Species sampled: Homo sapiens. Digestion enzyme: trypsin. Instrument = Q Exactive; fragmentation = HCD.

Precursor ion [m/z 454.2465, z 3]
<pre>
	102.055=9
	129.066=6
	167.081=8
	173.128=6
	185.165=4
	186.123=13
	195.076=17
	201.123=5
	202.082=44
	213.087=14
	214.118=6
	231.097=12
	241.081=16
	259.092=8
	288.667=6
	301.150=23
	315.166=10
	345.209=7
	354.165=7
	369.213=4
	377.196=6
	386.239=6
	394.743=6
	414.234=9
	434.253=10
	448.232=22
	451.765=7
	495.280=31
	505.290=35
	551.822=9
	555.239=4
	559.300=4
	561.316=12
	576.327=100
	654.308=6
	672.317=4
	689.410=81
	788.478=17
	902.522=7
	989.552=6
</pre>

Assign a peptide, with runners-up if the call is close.
EELSNVLAAMRK - 99%

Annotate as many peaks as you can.
y5 576.327, y6 689.410, int SN 202.082, y4 505.290, y9++ 495.280, int SNV 301.150, y7 788.478, b2-H2O 241.081, int NV-CO 186.123, a2 231.097, y3 434.253, int LSN 315.166, a1 102.055, y10++ 551.822, int LSNV 414.234, b2 259.092, b3-H2O 354.165, y6++ 345.209, y8++ 451.765, y8 902.522, b6-H2O 654.308, y5++ 288.667, y9 989.552, int NV 214.118, y7++ 394.743, int LS-CO 173.128, int LS 201.123, b5-H2O 555.239, y5-NH3 559.300, b6 672.317

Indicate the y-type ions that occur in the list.
y3, y4, y5, y6, y7, y8, y9 and y10.

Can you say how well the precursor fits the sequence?
The calculated m/z equals 454.2466; accordingly, the error equals -0.3 ppm.

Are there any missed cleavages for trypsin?
Cleavage was missed after R11, for a total of 1.

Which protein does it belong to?
Large ribosomal subunit protein eL36 (RPL36, Q9Y3U8), residues 88 to 99.